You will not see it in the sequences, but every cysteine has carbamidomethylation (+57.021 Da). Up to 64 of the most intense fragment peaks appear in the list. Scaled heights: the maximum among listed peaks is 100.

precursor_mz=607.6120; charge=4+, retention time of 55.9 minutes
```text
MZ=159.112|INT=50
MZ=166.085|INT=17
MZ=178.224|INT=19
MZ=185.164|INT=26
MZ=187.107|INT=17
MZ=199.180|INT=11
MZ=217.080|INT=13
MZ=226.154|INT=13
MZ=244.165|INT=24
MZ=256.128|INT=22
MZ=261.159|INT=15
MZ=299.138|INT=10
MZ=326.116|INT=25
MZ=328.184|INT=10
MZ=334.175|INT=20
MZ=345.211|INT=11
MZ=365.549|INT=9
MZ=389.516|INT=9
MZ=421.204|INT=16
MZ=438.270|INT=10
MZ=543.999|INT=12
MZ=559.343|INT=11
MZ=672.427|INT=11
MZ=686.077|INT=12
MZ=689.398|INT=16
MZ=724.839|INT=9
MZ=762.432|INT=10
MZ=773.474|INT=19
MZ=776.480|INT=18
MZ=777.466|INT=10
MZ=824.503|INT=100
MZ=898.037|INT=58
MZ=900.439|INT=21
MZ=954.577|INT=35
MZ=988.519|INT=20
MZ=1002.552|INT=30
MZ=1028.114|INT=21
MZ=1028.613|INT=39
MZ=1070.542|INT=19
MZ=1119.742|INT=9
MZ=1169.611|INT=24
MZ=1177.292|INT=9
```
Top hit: VSSVFIFPPKPKDVLTITLTPK
How sure: fairly high
Other contenders: none close
Molecular formula: C117H191N25O30; Calculated mass: 2426.4189 Da; Precursor mass error: +0.0 ppm; Intensity explained: 57%; Bonds covered: 10 of 21; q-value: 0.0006; Precursor neutral mass: 2426.419 Da; Specificity: one end was not made by the enzyme; Order taken from the database: V1-S2, S3-V4, P8-L15, T18-L19, P21-K22
Peak assignments:
```text
MZ=159.112|INT=50 "a2"
MZ=166.085|INT=17 "?"
MZ=178.224|INT=19 "?"
MZ=185.164|INT=26 "?"
MZ=187.107|INT=17 "b2"
MZ=199.180|INT=11 "?"
MZ=217.080|INT=13 "?"
MZ=226.154|INT=13 "y2-H2O"
MZ=244.165|INT=24 "y2"
MZ=256.128|INT=22 "b3-H2O"
MZ=261.159|INT=15 "int. FI"
MZ=299.138|INT=10 "?"
MZ=326.116|INT=25 "?"
MZ=328.184|INT=10 "y3-NH3"
MZ=334.175|INT=20 "int. SVF"
MZ=345.211|INT=11 "y3"
MZ=365.549|INT=9 "?"
MZ=389.516|INT=9 "?"
MZ=421.204|INT=16 "int. SSVF"
MZ=438.270|INT=10 "?"
MZ=543.999|INT=12 "?"
MZ=559.343|INT=11 "y5"
MZ=672.427|INT=11 "y6"
MZ=686.077|INT=12 "?"
MZ=689.398|INT=16 "?"
MZ=724.839|INT=9 "?"
MZ=762.432|INT=10 "?"
MZ=773.474|INT=19 "y7"
MZ=776.480|INT=18 "?"
MZ=777.466|INT=10 "?"
MZ=824.503|INT=100 "y15++"
MZ=898.037|INT=58 "y16++"
MZ=900.439|INT=21 "?"
MZ=954.577|INT=35 "y17++"
MZ=988.519|INT=20 "?"
MZ=1002.552|INT=30 "?"
MZ=1028.114|INT=21 "y18++"
MZ=1028.613|INT=39 "y18++ 13C"
MZ=1070.542|INT=19 "?"
MZ=1119.742|INT=9 "?"
MZ=1169.611|INT=24 "?"
MZ=1177.292|INT=9 "?"
```

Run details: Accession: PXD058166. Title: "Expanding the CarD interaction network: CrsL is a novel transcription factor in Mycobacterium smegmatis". Organism(s): Mycolicibacterium smegmatis. The sample: material: cells; genotype: ApeB-FLAG; treatment: anhydrotetracycline induction; dose: 10 ng/mL anhydrotetracycline; time: stationary phase (24 h); medium: Middlebrook 7H9 with 0.2% glycerol and 0.05% Tween 80; extract: anti-FLAG immunoprecipitation eluate. Cleaved with trypsin. Instrument used: Orbitrap Fusion Lumos. Fragmentation used: HCD.